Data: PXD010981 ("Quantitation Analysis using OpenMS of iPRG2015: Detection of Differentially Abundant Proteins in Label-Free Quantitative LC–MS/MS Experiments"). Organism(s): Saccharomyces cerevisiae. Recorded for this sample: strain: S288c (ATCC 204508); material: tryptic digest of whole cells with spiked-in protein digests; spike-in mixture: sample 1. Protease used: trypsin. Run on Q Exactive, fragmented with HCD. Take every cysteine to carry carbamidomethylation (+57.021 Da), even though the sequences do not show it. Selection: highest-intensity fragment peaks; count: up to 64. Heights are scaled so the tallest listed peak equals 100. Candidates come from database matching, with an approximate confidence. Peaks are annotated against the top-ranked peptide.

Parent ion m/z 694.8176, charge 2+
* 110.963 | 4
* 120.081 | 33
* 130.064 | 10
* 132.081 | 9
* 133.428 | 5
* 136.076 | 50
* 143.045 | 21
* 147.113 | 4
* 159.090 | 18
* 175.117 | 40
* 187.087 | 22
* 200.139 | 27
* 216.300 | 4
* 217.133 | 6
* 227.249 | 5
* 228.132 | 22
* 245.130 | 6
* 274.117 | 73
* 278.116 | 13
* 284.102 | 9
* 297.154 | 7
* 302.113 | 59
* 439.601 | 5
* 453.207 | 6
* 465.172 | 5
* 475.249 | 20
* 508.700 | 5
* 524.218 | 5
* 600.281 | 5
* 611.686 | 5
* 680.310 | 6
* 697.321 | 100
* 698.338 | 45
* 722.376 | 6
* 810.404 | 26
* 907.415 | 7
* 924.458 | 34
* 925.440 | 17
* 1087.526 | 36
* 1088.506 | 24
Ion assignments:
| m/z | ion |
|---|---|
| 175.12 | y(1) |
| 453.21 | y(3) |
| 600.28 | y(4) |
| 697.32 | y(5) |
| 810.40 | y(6) |
| 924.46 | y(7) |
| 1087.53 | y(8) |
| 302.11 | b(2) |
| 465.17 | b(3) |
| 680.31 | y(5)-NH3 |
| 907.42 | y(7)-NH3 |
| 284.10 | b(2)-H2O |
| 274.12 | a(2) |
| 200.14 | internal NL-CO |
| 228.13 | internal NL |
| 120.08 | F immonium |
| 136.08 | Y immonium |
| 159.09 | W immonium |
Rank 1: DWYNLPFYDR
Certainty: near certain
Modifications: none
Molecular formula: C67H85N15O18
Calculated mass: 1387.6197 Da
Precursor error: +0.7 ppm
Explained intensity: 69%
Cleavages seen: 7 of 9
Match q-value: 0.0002
Protein: Delta-1-pyrroline-5-carboxylate dehydrogenase, mitochondrial (PUT2, P07275)
Location: 115-124
Species: Saccharomyces cerevisiae